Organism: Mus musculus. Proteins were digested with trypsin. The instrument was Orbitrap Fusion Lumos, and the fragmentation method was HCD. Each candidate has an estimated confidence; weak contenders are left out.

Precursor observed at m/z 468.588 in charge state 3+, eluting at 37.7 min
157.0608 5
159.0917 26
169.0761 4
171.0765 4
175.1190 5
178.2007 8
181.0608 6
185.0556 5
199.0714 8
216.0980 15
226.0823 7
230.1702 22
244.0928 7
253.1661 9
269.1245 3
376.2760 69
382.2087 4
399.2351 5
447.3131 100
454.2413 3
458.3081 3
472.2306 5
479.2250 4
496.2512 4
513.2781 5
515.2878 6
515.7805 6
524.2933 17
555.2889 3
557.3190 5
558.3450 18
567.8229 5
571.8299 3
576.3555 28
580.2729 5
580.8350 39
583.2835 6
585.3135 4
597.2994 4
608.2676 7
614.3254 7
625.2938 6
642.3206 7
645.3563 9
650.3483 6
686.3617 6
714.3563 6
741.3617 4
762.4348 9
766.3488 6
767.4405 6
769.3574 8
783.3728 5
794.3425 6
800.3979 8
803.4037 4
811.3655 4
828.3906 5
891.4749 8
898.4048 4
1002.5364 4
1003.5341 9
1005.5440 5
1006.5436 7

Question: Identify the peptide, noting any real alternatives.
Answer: NEIREWEAK(tmt)
How sure: 99%

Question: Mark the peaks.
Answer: 376.2760 (y1); 447.3131 (y2); 576.3555 (y3); 762.4348 (y4); 891.4749 (y5); 524.2933 (y6^2); 580.8350 (y7^2); 645.3563 (y8^2); 244.0928 (b2); 513.2781 (b4); 642.3206 (b5); 479.2250 (b7^2); 558.3450 (y3-H2O); 515.2878 (y6-H2O^2); 515.7805 (y6-NH3^2); 571.8299 (y7-H2O^2); 226.0823 (b2-H2O); 496.2512 (b4-NH3); 625.2938 (b5-NH3); 811.3655 (b6-NH3); 216.0980 (a2); 614.3254 (a5); 399.2351 (EIR internal); 472.2306 (REW internal); 585.3135 (IREW internal); 159.0917 (immonium W); 230.1702 (whole tag)

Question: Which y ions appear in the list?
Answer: y1, y2, y3, y4, y5, y6, y7 and y8.

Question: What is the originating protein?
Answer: Sorting nexin-2 (Snx2, Q9CWK8), residues 448 to 456.

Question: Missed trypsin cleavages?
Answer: 1 left uncut: after R4.

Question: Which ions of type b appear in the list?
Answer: b2, b4, b5 and b7.